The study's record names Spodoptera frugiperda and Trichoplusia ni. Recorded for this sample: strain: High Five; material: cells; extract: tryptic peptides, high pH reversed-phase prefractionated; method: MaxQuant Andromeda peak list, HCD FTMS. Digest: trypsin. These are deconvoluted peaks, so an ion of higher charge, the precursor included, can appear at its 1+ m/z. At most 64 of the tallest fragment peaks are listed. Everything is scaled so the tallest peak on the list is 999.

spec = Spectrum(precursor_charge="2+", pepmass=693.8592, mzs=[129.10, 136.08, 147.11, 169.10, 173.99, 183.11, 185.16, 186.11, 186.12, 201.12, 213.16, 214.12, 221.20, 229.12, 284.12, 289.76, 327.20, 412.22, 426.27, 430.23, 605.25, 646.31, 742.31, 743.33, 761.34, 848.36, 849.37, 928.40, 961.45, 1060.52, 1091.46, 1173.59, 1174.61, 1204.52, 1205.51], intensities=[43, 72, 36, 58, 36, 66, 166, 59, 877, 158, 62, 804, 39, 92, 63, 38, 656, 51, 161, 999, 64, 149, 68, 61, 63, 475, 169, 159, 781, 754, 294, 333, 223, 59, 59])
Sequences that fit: {"NVIVLSDSEPGEK": 0.99}
Mods: none
Calculated mass: 1385.7038 Da
Error: +0.0 ppm
Intensity explained: 81%
Residues whose order the peaks leave open: N1-V2, S6-D7, S8-E9, P10-E12
Interpreted peaks: 129.10 = y1-H2O, 147.11 = y1, 183.11 = internal-LS-H2O, 185.16 = internal-VI-CO, 186.12 = a2, 201.12 = internal-LS, 213.16 = internal-VI, 214.12 = b2, 284.12 = internal-EPG, 327.20 = b3, 412.22 = y4-H2O, 426.27 = b4, 430.23 = y4, 646.31 = y6, 743.33 = y7-H2O, 848.36 = y8, 961.45 = y9, 1060.52 = y10, 1173.59 = y11